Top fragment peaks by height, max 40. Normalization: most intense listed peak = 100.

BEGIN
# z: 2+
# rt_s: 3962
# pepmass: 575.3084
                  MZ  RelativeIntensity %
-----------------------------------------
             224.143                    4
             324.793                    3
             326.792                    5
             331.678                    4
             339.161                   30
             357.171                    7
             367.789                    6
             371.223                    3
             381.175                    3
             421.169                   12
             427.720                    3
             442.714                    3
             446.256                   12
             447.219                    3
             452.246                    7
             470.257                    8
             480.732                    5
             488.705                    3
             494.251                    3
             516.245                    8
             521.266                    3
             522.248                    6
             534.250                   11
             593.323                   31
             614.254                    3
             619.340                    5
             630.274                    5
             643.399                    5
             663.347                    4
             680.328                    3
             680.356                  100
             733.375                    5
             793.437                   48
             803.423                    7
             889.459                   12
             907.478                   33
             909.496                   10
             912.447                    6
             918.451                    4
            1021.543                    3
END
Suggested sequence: ELNLSFGEIK
Confidence: secure
Intensity explained: 68%; Taxon: Bos taurus; Neutral mass: 1148.602 Da; Residues the ladder does not order: E1-L2, G7-K10
Peak annotations:
y4: 446.256
y5: 593.323
y6: 680.356
y7: 793.437
y8: 907.478
b3: 357.171
b4: 470.257
y3-H2O: 371.223
y6-H2O^2: 331.678
b3-H2O: 339.161
b4-H2O: 452.246
internal SFGE: 421.169
internal FGEI: 447.219

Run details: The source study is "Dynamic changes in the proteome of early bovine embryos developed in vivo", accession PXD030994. The sample analysed here came from Bos taurus. Sample conditions: strain: Holstein (donor dams); material: pooled embryos; setting: developed in vivo; time: blastocyst. Digestion protease: trypsin. Spectrometer: timsTOF Pro.